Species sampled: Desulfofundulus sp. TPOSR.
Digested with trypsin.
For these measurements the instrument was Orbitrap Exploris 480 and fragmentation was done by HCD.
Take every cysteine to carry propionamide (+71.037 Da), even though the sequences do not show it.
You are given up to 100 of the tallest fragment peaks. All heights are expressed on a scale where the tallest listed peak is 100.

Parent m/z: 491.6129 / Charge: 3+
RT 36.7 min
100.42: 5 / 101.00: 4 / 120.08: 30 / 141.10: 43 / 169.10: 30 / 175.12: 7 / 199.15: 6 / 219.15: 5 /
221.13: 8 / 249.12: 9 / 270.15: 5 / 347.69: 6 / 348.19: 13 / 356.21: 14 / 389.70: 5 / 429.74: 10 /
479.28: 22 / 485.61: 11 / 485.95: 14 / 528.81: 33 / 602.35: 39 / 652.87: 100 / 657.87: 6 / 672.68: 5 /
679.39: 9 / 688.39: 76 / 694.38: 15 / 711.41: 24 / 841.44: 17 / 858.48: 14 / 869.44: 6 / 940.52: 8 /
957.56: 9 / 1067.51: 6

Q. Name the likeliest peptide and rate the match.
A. {"PATFVVFPWRPR": "99%"}

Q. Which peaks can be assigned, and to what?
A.
  120.08 Imm-F
  141.10 a2
  169.10 b2
  175.12 y1
  199.15 int(VV)
  221.13 int(TF-CO)
  249.12 int(TF)
  270.15 b3
  347.69 y5-NH3++
  348.19 int(TFV)
  356.21 y5++
  429.74 y6++
  479.28 y7++
  485.61 precursor-H2O+++
  485.95 precursor-H2O+++ 13C
  528.81 y8++
  602.35 y9++
  652.87 y10++
  679.39 y11-H2O++
  688.39 y11++
  694.38 y5-NH3
  711.41 y5
  841.44 y6-NH3
  858.48 y6
  940.52 y7-NH3
  957.56 y7

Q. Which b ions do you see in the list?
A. b2 and b3.